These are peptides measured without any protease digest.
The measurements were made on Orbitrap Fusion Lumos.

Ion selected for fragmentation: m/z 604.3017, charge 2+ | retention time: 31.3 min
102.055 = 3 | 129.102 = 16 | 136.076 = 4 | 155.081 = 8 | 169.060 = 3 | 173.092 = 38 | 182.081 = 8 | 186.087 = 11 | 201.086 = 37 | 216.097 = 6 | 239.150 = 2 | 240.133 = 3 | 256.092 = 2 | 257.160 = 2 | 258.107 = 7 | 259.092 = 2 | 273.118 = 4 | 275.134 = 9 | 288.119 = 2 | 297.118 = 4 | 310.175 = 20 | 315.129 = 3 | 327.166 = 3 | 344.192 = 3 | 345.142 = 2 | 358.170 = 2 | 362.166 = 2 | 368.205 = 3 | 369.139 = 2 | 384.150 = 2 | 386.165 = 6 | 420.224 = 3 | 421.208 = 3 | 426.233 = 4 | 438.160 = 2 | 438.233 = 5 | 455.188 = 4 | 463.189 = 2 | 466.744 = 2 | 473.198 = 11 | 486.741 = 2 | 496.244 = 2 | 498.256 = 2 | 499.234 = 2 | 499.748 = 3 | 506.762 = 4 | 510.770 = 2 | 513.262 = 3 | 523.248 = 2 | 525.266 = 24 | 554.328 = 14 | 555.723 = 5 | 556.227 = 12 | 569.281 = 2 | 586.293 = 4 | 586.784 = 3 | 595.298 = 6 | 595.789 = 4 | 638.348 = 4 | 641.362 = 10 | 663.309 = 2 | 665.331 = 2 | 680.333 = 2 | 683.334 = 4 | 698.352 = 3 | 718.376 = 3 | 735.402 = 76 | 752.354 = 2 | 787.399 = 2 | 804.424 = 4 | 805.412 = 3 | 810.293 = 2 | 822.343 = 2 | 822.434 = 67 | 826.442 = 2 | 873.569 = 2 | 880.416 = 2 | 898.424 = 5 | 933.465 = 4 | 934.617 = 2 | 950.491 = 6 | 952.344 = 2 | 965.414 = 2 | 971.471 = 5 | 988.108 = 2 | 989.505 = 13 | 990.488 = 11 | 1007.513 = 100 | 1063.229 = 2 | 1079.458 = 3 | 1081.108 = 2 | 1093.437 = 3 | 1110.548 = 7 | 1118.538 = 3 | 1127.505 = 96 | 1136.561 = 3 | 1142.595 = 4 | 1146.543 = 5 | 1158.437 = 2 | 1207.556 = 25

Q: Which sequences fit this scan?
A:
#1 AEGQSPLSQKY	confident

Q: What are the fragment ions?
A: immonium E = 102.055; immonium Y = 136.076; a(2) = 173.092; y(1) = 182.081; int(GQ) = 186.087; b(2) = 201.086; int(QS) = 216.097; int(QK) = 257.160; b(3) = 258.107; int(GQS) = 273.118; int(EGQ-18) = 297.118; y(2) = 310.175; int(EGQ) = 315.129; int(SQK) = 344.192; a(4) = 358.170; y(6)^2 = 368.205; b(4)-17 = 369.139; b(4) = 386.165; y(3)-18 = 420.224; y(3)-17 = 421.208; int(QSPL) = 426.233; y(3) = 438.233; b(5)-18 = 455.188; y(8)-18^2 = 466.744; b(5) = 473.198; y(4) = 525.266; int(PLSQK) = 554.328; prec-18^2 = 595.298; prec-17^2 = 595.789; y(5) = 638.348; b(7) = 683.334; y(6)-17 = 718.376; y(6) = 735.402; b(8)-18 = 752.354; y(7)-18 = 804.424; y(7)-17 = 805.412; y(7) = 822.434; b(9)-18 = 880.416; b(9) = 898.424; y(8)-17 = 933.465; y(8) = 950.491; y(9)-18 = 989.505; y(9)-17 = 990.488; y(9) = 1007.513; y(10)-18 = 1118.538; y(10) = 1136.561

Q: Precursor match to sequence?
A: m/z (calc) = 604.3013; error = +0.6 ppm.

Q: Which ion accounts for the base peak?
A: That peak, m/z 1007.513, is y(9): the last 9 residues (GQSPLSQKY), charge 1+.

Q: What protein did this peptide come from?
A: Nuclear receptor-binding factor 2 (NRBF2, Q96F24), residues 109 to 119.

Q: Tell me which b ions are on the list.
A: b2, b3, b4, b5, b7 and b9.